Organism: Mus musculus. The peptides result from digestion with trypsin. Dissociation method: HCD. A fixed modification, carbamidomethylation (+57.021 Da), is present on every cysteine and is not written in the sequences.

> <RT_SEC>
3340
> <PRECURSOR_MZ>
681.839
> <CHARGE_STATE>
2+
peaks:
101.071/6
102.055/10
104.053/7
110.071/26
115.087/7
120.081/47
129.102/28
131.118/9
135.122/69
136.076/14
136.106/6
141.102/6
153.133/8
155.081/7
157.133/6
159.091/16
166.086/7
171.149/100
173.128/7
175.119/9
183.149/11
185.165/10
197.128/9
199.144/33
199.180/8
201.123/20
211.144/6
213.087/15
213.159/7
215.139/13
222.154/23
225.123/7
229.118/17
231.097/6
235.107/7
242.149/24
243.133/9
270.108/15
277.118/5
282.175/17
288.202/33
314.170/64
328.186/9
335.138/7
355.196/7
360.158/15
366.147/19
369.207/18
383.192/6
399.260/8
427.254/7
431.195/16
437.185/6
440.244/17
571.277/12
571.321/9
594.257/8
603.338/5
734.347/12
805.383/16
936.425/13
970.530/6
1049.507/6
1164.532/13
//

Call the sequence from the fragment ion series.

Precursor record: m/z 681.839 | charge 2+ | neutral mass 1361.663 Da.

y series, C-terminal end first, starting from the mass of water plus a proton (19.018):
y? 282.175: +263.157 = a stretch of undetermined residues
y? 369.207: +87.032 = S
y? 440.244: +71.037 = A
y? 734.347: +294.103 = a gap, perhaps F + M(+15.99), or M + Y
y? 805.383: +71.036 = A
y? 936.425: +131.042 = M
y? 1049.507: +113.082 = L/I
y? 1164.532: +115.025 = D
Interval from the last y ion to the full peptide (MH+): 198.14 = possibly V + V

The b series is read from the N-terminus and starts from a proton (1.007):
b2 199.144: +198.137 = possibly V + V
b3 314.170: +115.026 = D
b4 427.254: +113.084 = L/I

These steps get as far as [gap 198.137]DLMA[gap 294.103]AS[gap 263.157], leaving the gaps open. Leu and Ile weigh the same, so both are written L.

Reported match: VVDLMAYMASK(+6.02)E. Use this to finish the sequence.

Gap 198.137 -> VV (198.137)
Gap 294.103 -> YM (294.104)
Gap 263.157 -> K(+6.02)E (263.158)
Peptide mass: 1361.667 Da (calculated).

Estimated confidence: 99%
Assignments:
171.149  a2
314.170  b3
199.144  b2
366.147  internal-MAY
369.207  y3
440.244  y4
282.175  y2
805.383  y7
431.195  internal-DLMA
360.158  internal-DLM
136.076  imm. Y
1164.532  y10
936.425  y8
734.347  y6
102.055  imm. E
328.186  internal-VDL
399.260  a4
104.053  imm. M
427.254  b4
437.185  internal-AYMA
1049.507  y9